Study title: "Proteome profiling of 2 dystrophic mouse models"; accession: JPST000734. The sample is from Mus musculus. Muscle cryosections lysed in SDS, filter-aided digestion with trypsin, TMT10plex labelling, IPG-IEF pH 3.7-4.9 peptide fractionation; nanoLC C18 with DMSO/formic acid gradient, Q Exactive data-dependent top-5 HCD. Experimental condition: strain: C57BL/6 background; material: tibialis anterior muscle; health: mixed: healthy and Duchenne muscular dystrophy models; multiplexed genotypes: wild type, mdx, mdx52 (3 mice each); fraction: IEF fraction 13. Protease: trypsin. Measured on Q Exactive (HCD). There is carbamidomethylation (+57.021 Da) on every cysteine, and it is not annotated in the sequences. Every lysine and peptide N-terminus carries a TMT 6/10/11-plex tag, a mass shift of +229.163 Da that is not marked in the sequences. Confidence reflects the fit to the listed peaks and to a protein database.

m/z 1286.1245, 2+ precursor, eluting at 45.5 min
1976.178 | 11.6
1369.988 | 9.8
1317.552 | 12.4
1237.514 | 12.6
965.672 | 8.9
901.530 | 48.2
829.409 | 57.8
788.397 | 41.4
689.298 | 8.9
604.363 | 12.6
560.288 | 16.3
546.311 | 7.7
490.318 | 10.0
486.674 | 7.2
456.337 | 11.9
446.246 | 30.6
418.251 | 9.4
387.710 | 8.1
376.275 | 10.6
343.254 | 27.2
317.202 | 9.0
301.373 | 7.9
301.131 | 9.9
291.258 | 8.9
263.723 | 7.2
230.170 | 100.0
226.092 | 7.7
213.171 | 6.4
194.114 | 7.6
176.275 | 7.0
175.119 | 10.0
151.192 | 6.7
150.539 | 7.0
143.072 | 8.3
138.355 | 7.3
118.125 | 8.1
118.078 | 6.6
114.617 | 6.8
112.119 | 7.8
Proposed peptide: SENLDCSSDSQAFPSLNNK (99%)
Precursor mass error: +0.8 ppm | Cleavages seen: 9 of 18 | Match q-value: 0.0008 | Taxon: Mus musculus
Fragment matches:
y1 376.275
y2 490.318
y3 604.363
y6 901.530
b1 317.202
b2 446.246
b3 560.288
b5 788.397
b9 1237.514
a2 418.251
tag ion 230.170